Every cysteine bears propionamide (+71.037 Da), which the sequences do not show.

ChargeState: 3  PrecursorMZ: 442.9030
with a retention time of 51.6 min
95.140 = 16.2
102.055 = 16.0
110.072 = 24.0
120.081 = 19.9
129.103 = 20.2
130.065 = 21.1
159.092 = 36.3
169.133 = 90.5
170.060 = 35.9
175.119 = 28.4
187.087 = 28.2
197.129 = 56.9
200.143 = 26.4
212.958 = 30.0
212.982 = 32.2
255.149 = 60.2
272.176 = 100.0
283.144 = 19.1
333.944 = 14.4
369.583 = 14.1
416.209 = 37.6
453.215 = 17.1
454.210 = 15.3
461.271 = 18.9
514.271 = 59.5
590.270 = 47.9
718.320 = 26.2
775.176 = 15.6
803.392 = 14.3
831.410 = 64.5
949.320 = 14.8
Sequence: WLPVLQHYDR
ID confidence: confident
PTMs: none
Formula: C63H91N17O15
Precursor error: -0.7 ppm
Explained intensity: 58%
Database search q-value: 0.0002
Peak annotations: 110.07: imm H | 159.09: imm W | 169.13: int(PV-CO) | 175.12: y1 | 197.13: int(PV) | 272.18: a2 | 416.21: y6^2 | 453.22: y3 | 514.27: y8^2 | 590.27: y4 | 718.32: y5 | 831.41: y6

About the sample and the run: The sample was taken from Bos taurus. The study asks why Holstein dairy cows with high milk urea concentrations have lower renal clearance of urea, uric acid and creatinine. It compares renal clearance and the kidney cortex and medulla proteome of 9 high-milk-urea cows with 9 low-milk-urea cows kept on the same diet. Sample conditions: strain: German Holstein; material: kidney cortex and medulla; medium: total mixed ration, 15% crude protein. The enzyme used for digestion was trypsin. Recorded on Q Exactive HF.